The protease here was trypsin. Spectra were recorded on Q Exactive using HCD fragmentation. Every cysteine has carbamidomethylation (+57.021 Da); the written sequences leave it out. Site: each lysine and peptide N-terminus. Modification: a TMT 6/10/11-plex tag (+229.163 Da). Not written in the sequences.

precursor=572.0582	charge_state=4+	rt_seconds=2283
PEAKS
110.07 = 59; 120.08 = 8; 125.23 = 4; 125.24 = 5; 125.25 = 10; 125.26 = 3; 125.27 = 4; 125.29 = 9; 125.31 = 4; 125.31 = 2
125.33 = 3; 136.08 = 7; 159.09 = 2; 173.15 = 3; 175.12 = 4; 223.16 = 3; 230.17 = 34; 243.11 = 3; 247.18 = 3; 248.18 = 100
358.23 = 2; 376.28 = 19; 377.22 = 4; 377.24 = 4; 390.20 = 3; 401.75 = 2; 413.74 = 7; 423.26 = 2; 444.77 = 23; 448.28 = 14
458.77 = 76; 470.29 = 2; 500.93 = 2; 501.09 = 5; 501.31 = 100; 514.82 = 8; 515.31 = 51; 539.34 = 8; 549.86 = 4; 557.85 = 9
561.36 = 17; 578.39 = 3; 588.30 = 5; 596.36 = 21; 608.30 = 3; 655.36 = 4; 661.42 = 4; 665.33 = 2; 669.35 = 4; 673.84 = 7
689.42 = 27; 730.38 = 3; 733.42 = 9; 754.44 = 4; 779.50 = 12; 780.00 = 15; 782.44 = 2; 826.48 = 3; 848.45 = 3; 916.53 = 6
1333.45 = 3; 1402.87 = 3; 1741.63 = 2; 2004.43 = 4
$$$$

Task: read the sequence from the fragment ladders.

The uncharged mass of the precursor at m/z 572.0582 (4+) is 2284.204 Da.

Starting from water plus a proton (19.018), the y series reads from the C-terminus:
y1 376.28: +357.26 = K(+229.16)
y2 539.34: +163.06 = Y
y3 596.36: +57.02 = G
y4 733.42: +137.06 = H
y5 848.45: +115.03 = D
MH+ - last y ion: 1436.76 = a stretch that the mass alone does not identify

The b-ion series, read from the N-terminus, with a start of 1.007 (one proton):
b1 377.24: +376.23 = F with the terminal +229.16
b2 448.28: +71.04 = A
b3 561.36: +113.08 = L/I
b4 689.42: +128.06 = Q
b5 826.48: +137.06 = H

Across the two ladders, b 826.48 to the complement of y 848.45: 611.29 = a stretch that the mass alone does not identify

The steps fix FALQH[611.29 Da]DHGYK, where a mass stands for residues that they leave open. L is written for L/I.

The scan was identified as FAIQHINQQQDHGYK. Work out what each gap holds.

The gap of 611.29 is INQQQ, calculated 611.303.
Calculated mass 2284.212 Da; observed 2284.204 Da.

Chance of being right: 99%
Peaks accounted for:
| m/z | ion |
|---|---|
| 110.07 | imm(H) |
| 120.08 | imm(F) |
| 136.08 | imm(Y) |
| 230.17 | cleaved tag |
| 376.28 | y_1+ |
| 377.24 | b_1+ |
| 413.74 | b_5++ |
| 448.28 | b_2+ |
| 470.29 | b_6++ |
| 539.34 | y_2+ |
| 561.36 | b_3+ |
| 596.36 | y_3+ |
| 608.30 | y_8-NH3++ |
| 655.36 | b_9++ |
| 661.42 | a_4+ |
| 665.33 | y_9-NH3++ |
| 673.84 | y_9++ |
| 689.42 | b_4+ |
| 730.38 | y_10++ |
| 733.42 | y_4+ |
| 826.48 | b_5+ |
| 848.45 | y_5+ |